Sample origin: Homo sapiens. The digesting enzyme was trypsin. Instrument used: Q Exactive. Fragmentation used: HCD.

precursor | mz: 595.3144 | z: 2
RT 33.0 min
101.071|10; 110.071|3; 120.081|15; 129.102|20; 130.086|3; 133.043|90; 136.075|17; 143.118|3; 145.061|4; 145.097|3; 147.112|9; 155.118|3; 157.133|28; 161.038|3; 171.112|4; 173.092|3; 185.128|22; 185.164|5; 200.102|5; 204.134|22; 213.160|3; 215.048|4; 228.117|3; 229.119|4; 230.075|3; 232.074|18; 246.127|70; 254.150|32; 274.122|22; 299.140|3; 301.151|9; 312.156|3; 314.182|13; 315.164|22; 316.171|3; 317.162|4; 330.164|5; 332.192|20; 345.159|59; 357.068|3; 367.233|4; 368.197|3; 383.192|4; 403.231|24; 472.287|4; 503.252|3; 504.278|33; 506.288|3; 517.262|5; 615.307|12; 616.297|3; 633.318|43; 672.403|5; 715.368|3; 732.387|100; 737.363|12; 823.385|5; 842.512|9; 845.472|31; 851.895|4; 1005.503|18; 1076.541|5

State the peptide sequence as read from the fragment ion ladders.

The precursor at m/z 595.3144, charge 2+, has a neutral mass of 1188.614 Da.

Stepping through the y ions from the C-terminus, beginning from water plus a proton (19.018):
y1 147.112: +128.094 = K
y2 204.134: +57.022 = G
y3 332.192: +128.058 = Q
y4 403.231: +71.039 = A
y5 504.278: +101.047 = T
y6 633.318: +129.040 = E
y7 732.387: +99.069 = V
y8 845.472: +113.085 = L/I
y9 1005.503: +160.031 = C(+57.02)
y10 1076.541: +71.038 = A
What remains between the final y ion and the whole peptide (MH+)? 113.08 = L/I

Stepping through the b ions from the N-terminus, beginning from a proton (1.007):
b2 185.128: +184.121 = a gap that fits A + L/I (order open)
b3 345.159: +160.031 = C(+57.02)

Match: LAC[Carbamidomethyl]IVETAQGK, calculated mass 1188.617 Da. These steps cannot tell L from I.

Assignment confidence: 0.99
Explained peaks: 101.071 is Q immonium | 129.102 is y1-H2O | 130.086 is y1-NH3 | 133.043 is C(cam) immonium | 145.097 is TA-CO internal | 147.112 is y1 | 157.133 is a2 | 173.092 is TA internal | 185.128 is b2 | 185.164 is IV-CO internal | 200.102 is AQ internal | 204.134 is y2 | 213.160 is IV internal | 229.119 is VE internal | 232.074 is AC[Carbamidomethyl] internal | 246.127 is C[Carbamidomethyl]I-CO internal | 274.122 is C[Carbamidomethyl]I internal | 301.151 is TAQ internal | 312.156 is VET-H2O internal | 314.182 is y3-H2O | 315.164 is y3-NH3 | 317.162 is y6++ | 330.164 is VET internal | 332.192 is y3 | 345.159 is b3 | 403.231 is y4 | 503.252 is y9++ | 504.278 is y5 | 615.307 is y6-H2O | 616.297 is y6-NH3 | 633.318 is y6 | 715.368 is y7-NH3 | 732.387 is y7 | 845.472 is y8 | 1005.503 is y9 | 1076.541 is y10